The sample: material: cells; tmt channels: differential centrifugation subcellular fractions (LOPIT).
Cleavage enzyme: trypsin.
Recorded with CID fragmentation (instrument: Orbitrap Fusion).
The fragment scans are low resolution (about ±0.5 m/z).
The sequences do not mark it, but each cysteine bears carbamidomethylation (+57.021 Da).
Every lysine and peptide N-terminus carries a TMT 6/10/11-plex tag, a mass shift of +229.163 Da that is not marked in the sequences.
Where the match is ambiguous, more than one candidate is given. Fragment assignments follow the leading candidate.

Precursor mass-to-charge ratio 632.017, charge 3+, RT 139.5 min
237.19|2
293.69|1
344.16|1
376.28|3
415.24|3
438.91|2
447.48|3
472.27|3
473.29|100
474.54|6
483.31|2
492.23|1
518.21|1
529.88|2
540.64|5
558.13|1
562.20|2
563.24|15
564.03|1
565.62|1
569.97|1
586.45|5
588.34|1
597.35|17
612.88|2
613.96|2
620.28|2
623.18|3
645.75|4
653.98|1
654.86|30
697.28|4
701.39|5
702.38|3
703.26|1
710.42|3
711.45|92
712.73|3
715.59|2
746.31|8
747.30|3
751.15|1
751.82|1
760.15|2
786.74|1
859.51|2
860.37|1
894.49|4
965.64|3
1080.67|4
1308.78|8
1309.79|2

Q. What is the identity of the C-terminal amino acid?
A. Lysine, written K.

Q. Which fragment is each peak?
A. {"376.28": "y1", "473.29": "y2", "237.19": "y2++", "586.45": "y3", "701.39": "y4", "563.24": "b3", "894.49": "b6", "965.64": "b7", "483.31": "b7++", "1080.67": "b8", "540.64": "b8++", "597.35": "b9++", "1308.78": "b10", "654.86": "b10++", "711.45": "b11++", "645.75": "b10-H2O++", "1309.79": "b10 isotope"}

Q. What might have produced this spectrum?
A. DFAPSFADLDIPK (firm)